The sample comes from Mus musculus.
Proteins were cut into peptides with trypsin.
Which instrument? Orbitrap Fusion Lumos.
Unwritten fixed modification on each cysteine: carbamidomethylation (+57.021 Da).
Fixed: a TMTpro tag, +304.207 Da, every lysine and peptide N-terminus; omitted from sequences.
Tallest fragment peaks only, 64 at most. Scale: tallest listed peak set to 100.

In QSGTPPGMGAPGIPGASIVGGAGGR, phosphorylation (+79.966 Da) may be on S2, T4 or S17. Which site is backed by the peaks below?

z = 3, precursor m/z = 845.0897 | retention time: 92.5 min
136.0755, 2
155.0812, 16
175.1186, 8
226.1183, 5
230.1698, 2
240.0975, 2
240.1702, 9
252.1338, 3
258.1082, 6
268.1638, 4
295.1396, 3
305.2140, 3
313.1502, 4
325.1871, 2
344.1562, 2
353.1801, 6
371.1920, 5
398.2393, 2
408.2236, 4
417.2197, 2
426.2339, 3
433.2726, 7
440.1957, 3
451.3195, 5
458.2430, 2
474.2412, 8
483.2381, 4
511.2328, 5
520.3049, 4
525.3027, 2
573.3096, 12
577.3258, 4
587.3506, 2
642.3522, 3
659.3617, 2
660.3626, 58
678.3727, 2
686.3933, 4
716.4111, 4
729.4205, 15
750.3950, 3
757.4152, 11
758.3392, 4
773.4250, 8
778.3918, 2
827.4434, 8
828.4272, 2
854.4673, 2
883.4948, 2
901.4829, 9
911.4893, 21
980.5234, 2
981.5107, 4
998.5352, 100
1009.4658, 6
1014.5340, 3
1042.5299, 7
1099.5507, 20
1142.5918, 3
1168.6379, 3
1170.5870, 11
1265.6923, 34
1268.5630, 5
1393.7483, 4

The assignment to T4 agrees with b2 at 520.3049 and b3 at 577.3258, while the assignment to S2 does not. ion(s): y11 at 901.4829, y12 at 998.5352 and y15 at 1265.6923 | fits: T4 | does not fit: S17. With the modification at T4, the peptide reads QSGT[Phospho]PPGMGAPGIPGASIVGGAGGR.

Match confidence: firm, 99%
What each peak is: 998.5352: y12; 660.3626: b4-H3PO4; 1265.6923: y15; 911.4893: b7-H3PO4; 1099.5507: b9-H3PO4; 155.0812: int(PG); 573.3096: y7; 1170.5870: b10-H3PO4; 757.4152: b5-H3PO4; 901.4829: y11; 474.2412: y6; 827.4434: y10-NH3; 773.4250: y9; 175.1186: y1; 1042.5299: b8-H3PO4; 433.2726: b1; 1009.4658: b7; 1268.5630: b10; 226.1183: int(GAP); 511.2328: int(PPGMGA); 313.1502: int(PGAS); 981.5107: y12-NH3; 577.3258: b3; 268.1638: int(PGI); 758.3392: b4; 520.3049: b2; 1393.7483: y17; 686.3933: y8; 440.1957: int(PPGMG); 305.2140: intact tag; 252.1338: int(PPG); 1168.6379: y14; 426.2339: int(PGASI); 854.4673: b6-H3PO4; 980.5234: y12-H2O; 417.2197: y5; 525.3027: int(PGASIV); 325.1871: int(GIPG)